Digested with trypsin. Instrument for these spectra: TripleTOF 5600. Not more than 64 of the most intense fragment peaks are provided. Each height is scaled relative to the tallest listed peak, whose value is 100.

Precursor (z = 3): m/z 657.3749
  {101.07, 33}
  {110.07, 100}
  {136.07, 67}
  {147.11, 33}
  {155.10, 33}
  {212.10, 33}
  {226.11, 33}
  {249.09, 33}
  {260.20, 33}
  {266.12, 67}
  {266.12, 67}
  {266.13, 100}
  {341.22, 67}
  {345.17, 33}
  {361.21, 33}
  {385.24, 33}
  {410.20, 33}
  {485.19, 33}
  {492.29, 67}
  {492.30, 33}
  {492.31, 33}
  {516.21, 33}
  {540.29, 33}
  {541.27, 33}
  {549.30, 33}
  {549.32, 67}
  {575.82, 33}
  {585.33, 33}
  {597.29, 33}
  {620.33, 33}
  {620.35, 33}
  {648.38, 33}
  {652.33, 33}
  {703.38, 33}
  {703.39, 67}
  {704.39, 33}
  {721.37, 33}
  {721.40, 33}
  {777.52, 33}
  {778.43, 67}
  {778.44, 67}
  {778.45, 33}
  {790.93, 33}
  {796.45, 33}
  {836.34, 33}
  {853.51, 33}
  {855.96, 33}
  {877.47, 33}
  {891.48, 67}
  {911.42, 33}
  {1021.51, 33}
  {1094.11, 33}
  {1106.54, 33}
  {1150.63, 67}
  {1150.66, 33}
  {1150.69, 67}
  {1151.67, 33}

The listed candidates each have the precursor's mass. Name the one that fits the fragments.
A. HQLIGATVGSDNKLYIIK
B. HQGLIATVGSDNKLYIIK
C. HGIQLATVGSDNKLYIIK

HQLIGATVGSDNKLYIIK, labeled A.

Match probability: 0.99
Peak identities: 101.07: Imm-Q; 249.09: b2-NH3; 260.20: y2; 266.13: b2; 361.21: b7²⁺; 492.29: b4; 549.32: b5; 575.82: y10²⁺; 597.29: b12²⁺; 620.35: b6; 652.33: b13-H2O²⁺; 703.39: b7-H2O; 704.39: b7-NH3; 721.40: b7; 777.52: y6; 796.45: y15²⁺; 855.96: b16²⁺; 877.47: b9; 1150.63: y10